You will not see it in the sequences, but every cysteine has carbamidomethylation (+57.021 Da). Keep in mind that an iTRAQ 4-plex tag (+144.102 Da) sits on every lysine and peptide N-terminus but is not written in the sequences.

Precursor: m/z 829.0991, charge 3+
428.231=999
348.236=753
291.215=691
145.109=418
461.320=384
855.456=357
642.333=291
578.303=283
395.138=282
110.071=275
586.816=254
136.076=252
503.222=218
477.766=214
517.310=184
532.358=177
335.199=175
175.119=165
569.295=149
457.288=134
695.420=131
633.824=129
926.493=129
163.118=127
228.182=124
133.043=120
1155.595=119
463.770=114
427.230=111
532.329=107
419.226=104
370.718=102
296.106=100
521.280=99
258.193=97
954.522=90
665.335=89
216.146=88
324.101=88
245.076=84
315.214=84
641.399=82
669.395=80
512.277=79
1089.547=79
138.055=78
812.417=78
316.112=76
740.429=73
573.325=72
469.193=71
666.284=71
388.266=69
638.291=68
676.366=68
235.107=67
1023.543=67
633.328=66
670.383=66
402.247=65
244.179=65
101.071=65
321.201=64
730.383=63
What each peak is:
- 101.071: imm. Q
- 110.071: imm. H
- 133.043: imm. C(cam)
- 136.076: imm. Y
- 145.109: cleaved tag
- 235.107: internal-YA
- 291.215: y1
- 296.106: internal-CY-28
- 324.101: internal-CY
- 335.199: b3(2+)
- 348.236: y2
- 370.718: b4(2+)
- 395.138: internal-YAC
- 419.226: b5-18(2+)
- 428.231: b5(2+)
- 461.320: y3
- 477.766: b6(2+)
- 512.277: b7-18(2+)
- 521.280: b7(2+)
- 532.329: b2
- 532.358: y4
- 569.295: b8-18(2+)
- 578.303: b8(2+)
- 633.328: b9-18(2+)
- 633.824: b9-17(2+)
- 641.399: a3
- 642.333: b9(2+)
- 669.395: b3
- 695.420: y5
- 740.429: b4
- 855.456: b5
- 926.493: y7
- 954.522: b6
- 1023.543: b7-18
- 1089.547: y8
- 1155.595: b8
ID: KDHADVSNQLYACYAIGK, very likely / KDHADVSNQLYCAYAIGK, long shot
The order of two neighbouring residues is in doubt.
Modified residues: only the fixed ones
Formula: C101[13C]9H173N28[15N]3O32S
Calculated mass: 2484.2797 Da
Share of listed intensity explained: 73%
Bond coverage: 15 of 17
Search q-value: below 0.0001
From protein: V-type proton ATPase subunit B, brain isoform (Atp6v1b2, P62814)
Location: 413-430
Measured neutral mass: 2484.275 Da

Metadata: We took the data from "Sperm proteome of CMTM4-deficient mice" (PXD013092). The sample originates from Mus musculus. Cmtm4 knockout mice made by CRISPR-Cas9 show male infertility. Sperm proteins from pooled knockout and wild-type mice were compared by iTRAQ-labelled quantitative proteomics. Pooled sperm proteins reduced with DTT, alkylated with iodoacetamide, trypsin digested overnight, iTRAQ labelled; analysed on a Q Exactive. Sample conditions: material: sperm; itraq mix: Cmtm4 knockout and wild type. The proteins had been digested by trypsin. Which instrument? Q Exactive.